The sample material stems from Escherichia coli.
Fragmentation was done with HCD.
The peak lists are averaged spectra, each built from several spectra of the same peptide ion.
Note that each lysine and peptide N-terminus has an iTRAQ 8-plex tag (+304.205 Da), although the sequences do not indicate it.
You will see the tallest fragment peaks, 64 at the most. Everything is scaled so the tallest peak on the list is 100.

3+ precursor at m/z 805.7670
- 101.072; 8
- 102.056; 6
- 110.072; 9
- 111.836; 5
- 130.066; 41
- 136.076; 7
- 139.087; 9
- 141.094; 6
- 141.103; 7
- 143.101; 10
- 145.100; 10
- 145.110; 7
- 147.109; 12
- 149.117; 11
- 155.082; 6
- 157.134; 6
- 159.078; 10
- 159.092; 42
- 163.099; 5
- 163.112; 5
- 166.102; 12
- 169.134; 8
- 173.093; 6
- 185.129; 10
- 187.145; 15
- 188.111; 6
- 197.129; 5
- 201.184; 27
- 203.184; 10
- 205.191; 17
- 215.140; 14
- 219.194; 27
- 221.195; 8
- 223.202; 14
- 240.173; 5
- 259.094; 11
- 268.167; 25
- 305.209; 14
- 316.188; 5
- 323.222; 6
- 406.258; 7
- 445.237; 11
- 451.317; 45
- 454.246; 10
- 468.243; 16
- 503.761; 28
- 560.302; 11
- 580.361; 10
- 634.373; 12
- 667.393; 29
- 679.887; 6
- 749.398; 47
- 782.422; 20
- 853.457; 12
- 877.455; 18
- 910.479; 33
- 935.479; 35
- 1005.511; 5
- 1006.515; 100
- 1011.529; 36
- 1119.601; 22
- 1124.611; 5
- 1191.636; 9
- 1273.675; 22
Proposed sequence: TLDDWALATITGADSEK [0.99]
Mods: only the fixed ones
Molecular formula: C92[13C]14H171N25[15N]2O36
Monoisotopic mass: 2414.2790 Da
Intensity explained: 58%
Bonds covered: 14 of 16
Protein match: tRNA-modifying protein YgfZ (ygfZ, P0ADE8)
Protein positions: 23-39
Stretches of unproven order: L2-D3, A8-T9
Fragment assignments: 451.317 = y1, 580.361 = y2, 667.393 = y3, 782.422 = y4, 853.457 = y5, 910.479 = y6, 1011.529 = y7, 1124.611 = y8, 406.258 = b1, 634.373 = b3, 749.398 = b4, 935.479 = b5, 1006.515 = b6, 1119.601 = b7, 1273.675 = b9-H2O, 145.100 = internal AT-CO, 155.082 = internal AT-H2O, 157.134 = internal AL-CO, 159.078 = internal TG, 173.093 = internal AT, 185.129 = internal AL, 187.145 = internal TI-CO, 197.129 = internal TI-H2O, 215.140 = internal TI, 316.188 = internal TIT, 102.056 = Imm-E, 159.092 = Imm-W, 305.209 = whole tag